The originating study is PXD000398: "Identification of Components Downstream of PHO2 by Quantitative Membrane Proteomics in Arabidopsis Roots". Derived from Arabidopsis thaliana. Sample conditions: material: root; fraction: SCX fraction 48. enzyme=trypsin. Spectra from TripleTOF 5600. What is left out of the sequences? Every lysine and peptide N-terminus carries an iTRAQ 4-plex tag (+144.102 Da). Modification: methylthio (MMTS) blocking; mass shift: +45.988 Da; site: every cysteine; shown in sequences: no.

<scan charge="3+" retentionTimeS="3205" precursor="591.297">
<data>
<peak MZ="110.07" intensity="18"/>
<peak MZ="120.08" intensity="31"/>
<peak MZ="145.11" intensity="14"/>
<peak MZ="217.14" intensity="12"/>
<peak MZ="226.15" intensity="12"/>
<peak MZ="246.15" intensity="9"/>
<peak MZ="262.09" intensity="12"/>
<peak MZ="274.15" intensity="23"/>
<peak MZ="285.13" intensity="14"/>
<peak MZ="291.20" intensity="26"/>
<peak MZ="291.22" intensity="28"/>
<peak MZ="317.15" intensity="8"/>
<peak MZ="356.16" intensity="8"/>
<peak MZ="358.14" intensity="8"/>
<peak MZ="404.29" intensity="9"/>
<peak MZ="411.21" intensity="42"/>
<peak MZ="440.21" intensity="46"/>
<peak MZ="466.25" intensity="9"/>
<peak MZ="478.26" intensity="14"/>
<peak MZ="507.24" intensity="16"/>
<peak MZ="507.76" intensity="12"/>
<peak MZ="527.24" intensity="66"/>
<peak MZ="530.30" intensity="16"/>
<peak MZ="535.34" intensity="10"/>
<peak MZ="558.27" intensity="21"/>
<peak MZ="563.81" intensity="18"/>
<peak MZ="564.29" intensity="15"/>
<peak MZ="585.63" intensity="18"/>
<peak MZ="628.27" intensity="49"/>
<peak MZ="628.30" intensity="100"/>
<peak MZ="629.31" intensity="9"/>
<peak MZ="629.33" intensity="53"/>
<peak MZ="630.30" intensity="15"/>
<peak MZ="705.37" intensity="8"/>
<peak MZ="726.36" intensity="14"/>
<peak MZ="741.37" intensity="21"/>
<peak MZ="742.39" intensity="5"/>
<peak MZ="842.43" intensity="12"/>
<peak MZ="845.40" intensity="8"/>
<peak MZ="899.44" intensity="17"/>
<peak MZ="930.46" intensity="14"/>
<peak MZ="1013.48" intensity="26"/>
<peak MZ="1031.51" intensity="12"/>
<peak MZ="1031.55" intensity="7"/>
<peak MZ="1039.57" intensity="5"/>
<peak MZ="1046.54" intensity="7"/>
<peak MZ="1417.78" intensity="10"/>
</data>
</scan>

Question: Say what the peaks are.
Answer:
m/z 628.30: y4
m/z 527.24: y3
m/z 440.21: y2
m/z 411.21: b2
m/z 291.22: y1
m/z 1013.48: b8-H2O
m/z 274.15: b1
m/z 558.27: b3
m/z 741.37: y5
m/z 585.63: precursor-NH3^3
m/z 899.44: y7
m/z 507.24: b8-H2O^2
m/z 145.11: cleaved tag
m/z 285.13: int(HF)
m/z 726.36: b5
m/z 930.46: b7
m/z 842.43: y6
m/z 1031.51: b8
m/z 246.15: a1
m/z 629.31: b4

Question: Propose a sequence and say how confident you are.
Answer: EHFAPFGTITSCK
ID confidence: 99%